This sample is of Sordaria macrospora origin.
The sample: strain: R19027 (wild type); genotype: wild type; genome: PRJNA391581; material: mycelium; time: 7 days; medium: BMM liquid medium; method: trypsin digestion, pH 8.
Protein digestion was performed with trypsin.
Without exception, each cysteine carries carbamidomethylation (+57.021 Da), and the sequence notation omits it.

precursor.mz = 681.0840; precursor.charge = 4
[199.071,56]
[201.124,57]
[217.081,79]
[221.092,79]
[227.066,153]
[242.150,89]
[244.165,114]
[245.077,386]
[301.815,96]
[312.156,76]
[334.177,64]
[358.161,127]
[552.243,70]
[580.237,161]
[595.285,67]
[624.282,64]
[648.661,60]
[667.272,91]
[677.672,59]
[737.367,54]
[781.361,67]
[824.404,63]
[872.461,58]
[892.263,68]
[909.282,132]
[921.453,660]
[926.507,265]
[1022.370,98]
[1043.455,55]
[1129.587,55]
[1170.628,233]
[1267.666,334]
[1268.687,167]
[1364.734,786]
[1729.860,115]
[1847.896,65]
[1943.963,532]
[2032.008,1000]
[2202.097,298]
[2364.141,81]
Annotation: {"y9": 926.507, "y11 +PF": 1170.628, "y12 +P": 1267.666, "y13 +P": 1364.734, "y18": 1943.963, "y18+++": 648.661, "y19+++ +S": 677.672, "y22 +YGL": 2364.141, "b2 +ED": 245.077, "b3 +I": 358.161, "b2-H2O": 227.066, "a2": 217.081, "internal LS": 201.124, "internal YG": 221.092, "internal IYG": 334.177, "internal PTDEH": 580.237}
Best match: EDIYGLSPTDEHPPPFPPRPTSSGK
Match confidence: good
Error: -0.5 ppm
Explained intensity: 48%
Protein match: Ysc84 actin-binding domain-containing protein (SMACR_08560, A0A8S9A4L9)
Protein positions: 53-77
Precursor neutral mass: 2720.307 Da